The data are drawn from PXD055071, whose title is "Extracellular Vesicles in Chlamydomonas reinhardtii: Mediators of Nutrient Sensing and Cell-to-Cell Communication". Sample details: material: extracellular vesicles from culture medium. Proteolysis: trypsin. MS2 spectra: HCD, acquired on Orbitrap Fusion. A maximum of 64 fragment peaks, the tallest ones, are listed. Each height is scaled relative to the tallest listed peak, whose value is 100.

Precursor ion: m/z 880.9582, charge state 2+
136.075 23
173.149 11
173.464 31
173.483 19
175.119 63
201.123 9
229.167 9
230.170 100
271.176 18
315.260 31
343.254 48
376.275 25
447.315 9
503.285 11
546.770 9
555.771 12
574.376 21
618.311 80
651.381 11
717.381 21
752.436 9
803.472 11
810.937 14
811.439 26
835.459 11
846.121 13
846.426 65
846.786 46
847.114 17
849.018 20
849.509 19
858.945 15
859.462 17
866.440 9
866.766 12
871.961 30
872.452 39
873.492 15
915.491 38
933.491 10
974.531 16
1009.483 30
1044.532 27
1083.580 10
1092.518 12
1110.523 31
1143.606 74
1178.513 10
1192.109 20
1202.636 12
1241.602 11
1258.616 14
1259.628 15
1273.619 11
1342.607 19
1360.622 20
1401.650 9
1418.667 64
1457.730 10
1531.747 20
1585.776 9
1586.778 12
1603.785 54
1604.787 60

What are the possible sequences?
[+229.1629]-IC[+57.0215]DVEYTYSIIR
Confidence: 0.99
Not ruled out: none

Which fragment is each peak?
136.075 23 imm. Y
173.149 11 n/a
173.464 31 n/a
173.483 19 n/a
175.119 63 y1
201.123 9 SI internal
229.167 9 n/a
230.170 100 intact tag
271.176 18 y2-NH3
315.260 31 a1
343.254 48 b1
376.275 25 n/a
447.315 9 n/a
503.285 11 b2
546.770 9 n/a
555.771 12 n/a
574.376 21 n/a
618.311 80 b3
651.381 11 y5
717.381 21 b4
752.436 9 y6
803.472 11 n/a
810.937 14 n/a
811.439 26 n/a
835.459 11 n/a
846.121 13 n/a
846.426 65 b5
846.786 46 n/a
847.114 17 n/a
849.018 20 n/a
849.509 19 n/a
858.945 15 n/a
859.462 17 n/a
866.440 9 n/a
866.766 12 n/a
871.961 30 parent-H2O²⁺
872.452 39 parent-NH3²⁺
873.492 15 n/a
915.491 38 y7
933.491 10 n/a
974.531 16 n/a
1009.483 30 b6
1044.532 27 y8
1083.580 10 n/a
1092.518 12 b7-H2O
1110.523 31 b7
1143.606 74 y9
1178.513 10 n/a
1192.109 20 n/a
1202.636 12 n/a
1241.602 11 y10-NH3
1258.616 14 y10
1259.628 15 y10+i
1273.619 11 n/a
1342.607 19 b9-H2O
1360.622 20 b9
1401.650 9 y11-NH3
1418.667 64 y11
1457.730 10 n/a
1531.747 20 n/a
1585.776 9 n/a
1586.778 12 b11
1603.785 54 n/a
1604.787 60 n/a

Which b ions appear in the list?
b1, b2, b3, b4, b5, b6, b7, b9 and b11.

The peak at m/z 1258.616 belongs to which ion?
The peak at m/z 1258.616 is y10: the last 10 residues (DVEYTYSIIR), charge 1+.

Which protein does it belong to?
DNA-directed RNA polymerase subunit beta' N-terminal section (rpoC1A, Q8HUG9), residues 331 to 342 (other genes whose proteins hold it: 1).

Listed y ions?
y1, y5, y6, y7, y8, y9, y10 and y11.